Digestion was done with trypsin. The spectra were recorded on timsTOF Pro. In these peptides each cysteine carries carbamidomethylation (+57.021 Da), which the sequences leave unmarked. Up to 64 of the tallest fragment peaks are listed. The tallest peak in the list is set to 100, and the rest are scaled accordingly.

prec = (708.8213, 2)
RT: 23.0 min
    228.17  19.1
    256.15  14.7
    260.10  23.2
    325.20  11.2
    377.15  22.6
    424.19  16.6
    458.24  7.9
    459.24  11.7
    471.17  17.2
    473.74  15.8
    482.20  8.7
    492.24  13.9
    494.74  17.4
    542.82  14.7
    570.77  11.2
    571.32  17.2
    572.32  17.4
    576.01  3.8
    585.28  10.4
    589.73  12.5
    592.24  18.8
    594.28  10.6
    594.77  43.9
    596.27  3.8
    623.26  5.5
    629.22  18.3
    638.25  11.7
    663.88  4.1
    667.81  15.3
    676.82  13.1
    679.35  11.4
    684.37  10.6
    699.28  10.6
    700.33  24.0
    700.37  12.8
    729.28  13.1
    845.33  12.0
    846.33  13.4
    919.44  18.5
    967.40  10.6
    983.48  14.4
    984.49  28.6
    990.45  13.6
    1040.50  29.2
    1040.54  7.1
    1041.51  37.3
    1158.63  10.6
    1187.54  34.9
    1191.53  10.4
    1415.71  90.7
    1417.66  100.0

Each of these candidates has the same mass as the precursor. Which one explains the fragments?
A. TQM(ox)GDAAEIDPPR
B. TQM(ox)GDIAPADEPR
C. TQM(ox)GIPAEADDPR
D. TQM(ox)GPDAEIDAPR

D, TQM(ox)GPDAEIDAPR. Count the b and y ions that match: 6 for A, 6 for B, 6 for C and 10 for D.

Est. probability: 0.99
Interpreted peaks: {"y4": 458.24, "y5": 571.32, "y6": 700.37, "y9": 983.48, "y9++": 492.24, "y10": 1040.50, "y11": 1187.54, "y11++": 594.28, "b3": 377.15, "b8": 846.33, "b6-NH3": 629.22, "b7-H2O": 699.28, "y10 13C": 1041.51}